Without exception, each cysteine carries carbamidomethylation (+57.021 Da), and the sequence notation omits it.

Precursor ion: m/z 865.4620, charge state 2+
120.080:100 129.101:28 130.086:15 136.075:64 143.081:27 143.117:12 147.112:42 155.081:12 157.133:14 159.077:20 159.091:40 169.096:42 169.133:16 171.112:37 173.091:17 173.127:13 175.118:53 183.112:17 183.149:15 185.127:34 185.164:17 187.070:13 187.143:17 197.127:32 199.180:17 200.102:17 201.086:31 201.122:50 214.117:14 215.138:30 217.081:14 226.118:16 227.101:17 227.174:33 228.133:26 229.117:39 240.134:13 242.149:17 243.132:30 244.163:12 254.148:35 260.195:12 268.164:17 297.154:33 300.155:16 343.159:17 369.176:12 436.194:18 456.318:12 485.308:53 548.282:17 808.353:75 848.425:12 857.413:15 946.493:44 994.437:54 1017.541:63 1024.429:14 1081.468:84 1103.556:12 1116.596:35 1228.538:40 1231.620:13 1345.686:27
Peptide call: IGTINDVAGVELCGALK (0.99)
Modifications: only the fixed ones
Elemental formula: C74H128N20O25S
Error: +0.8 ppm
Intensity explained: 25%
Bonds covered: 9 of 16
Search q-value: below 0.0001
From protein: Glycerol-3-phosphate dehydrogenase [NAD(+)] (PANT1444_LOCUS14173, A0A7S0EXZ6)
Precursor neutral mass: 1728.909 Da
Residues the ladder does not order: I1-G2, T3-I4, G9-L12, C13-A15
Matched peaks:
147.112,y(1)
260.195,y(2)
548.282,y(5)
946.493,y(9)
1017.541,y(10)
1116.596,y(11)
1231.620,y(12)
1345.686,y(13)
171.112,b(2)
129.101,y(1)-H2O
130.086,y(1)-NH3
254.148,b(3)-H2O
143.117,a(2)
244.163,a(3)
228.133,VAG internal
242.149,GAL internal
343.159,IND internal

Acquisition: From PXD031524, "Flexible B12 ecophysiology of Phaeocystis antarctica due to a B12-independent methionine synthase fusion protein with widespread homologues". The sample was sourced from Phaeocystis antarctica. The digest was prepared with trypsin. Measurements were performed with Q Exactive as the instrument.